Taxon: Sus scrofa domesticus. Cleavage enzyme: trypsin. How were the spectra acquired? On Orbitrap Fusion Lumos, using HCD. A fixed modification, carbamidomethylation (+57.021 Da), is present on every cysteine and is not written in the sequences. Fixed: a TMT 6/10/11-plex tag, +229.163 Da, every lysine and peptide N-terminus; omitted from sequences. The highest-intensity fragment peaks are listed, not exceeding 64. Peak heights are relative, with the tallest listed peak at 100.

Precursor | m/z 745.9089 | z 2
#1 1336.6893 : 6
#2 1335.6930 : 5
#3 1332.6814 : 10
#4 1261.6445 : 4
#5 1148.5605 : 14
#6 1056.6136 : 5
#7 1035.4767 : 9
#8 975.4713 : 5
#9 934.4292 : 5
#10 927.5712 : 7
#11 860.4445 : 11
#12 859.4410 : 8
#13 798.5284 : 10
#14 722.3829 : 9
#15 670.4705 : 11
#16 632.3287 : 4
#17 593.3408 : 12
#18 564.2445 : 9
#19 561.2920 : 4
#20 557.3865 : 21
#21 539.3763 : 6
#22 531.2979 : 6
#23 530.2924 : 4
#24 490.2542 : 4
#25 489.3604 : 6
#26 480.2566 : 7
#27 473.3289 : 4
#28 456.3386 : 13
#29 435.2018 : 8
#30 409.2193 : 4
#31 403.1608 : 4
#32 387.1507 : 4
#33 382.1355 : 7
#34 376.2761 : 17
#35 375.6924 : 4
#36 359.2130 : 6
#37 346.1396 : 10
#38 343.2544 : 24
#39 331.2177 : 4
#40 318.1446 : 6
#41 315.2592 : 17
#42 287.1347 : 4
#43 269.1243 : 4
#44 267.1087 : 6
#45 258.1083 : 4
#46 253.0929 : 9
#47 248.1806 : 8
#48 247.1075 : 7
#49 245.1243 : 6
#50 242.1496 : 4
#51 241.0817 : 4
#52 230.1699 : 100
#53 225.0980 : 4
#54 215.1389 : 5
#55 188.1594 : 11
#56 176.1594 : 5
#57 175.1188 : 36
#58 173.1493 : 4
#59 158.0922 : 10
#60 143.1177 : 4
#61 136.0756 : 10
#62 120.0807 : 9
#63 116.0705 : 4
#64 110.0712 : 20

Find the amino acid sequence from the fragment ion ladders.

Converting the precursor at m/z 745.9089 (2+) to neutral mass gives 1489.803 Da.

Series: y; read from: C-terminus; start: water plus a proton (19.018):
y1 175.1188: +156.1010 = R
y3 435.2018: +260.0830 = a mass that would fit E + M
y4 564.2445: +129.0427 = E
y? 934.4292: +370.1847 = residues left unassigned
y? 1035.4767: +101.0475 = T
y? 1148.5605: +113.0838 = L/I
From the end of the y ladder to the whole peptide (MH+): 342.25 = L/I with the terminal +229.16

The b series goes from the N-terminus, and its starting value is a proton (1.007):
b1 343.2544: +342.2471 = L/I with the terminal +229.16
b2 456.3386: +113.0842 = L/I
b3 557.3865: +101.0479 = T
b4 670.4705: +113.0840 = L/I
b5 798.5284: +128.0579 = Q
b6 927.5712: +129.0428 = E
b7 1056.6136: +129.0424 = E
From the end of the b ladder to the whole peptide (MH+, less water): 416.19 = residues left unassigned

Combined: LLTLQEE[gap 260.0830]R. These steps give only the mass of each gap. Read L as L or I.

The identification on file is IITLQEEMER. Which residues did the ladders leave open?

Gap 260.0830 -> ME (260.083)
Total: 1489.801 Da calculated, 1489.803 Da from the precursor.

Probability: 99%
Fragment assignments: [(230.1699, "cleaved tag"), (175.1188, "y1"), (343.2544, "b1"), (557.3865, "b3"), (315.2592, "a1"), (1148.5605, "y9"), (456.3386, "b2"), (670.4705, "b4"), (158.0922, "y1-NH3"), (798.5284, "b5"), (1035.4767, "y8"), (564.2445, "y4"), (435.2018, "y3"), (927.5712, "b6"), (539.3763, "b3-H2O"), (934.4292, "y7"), (1056.6136, "b7"), (287.1347, "y2-NH3"), (387.1507, "internal-QEE")]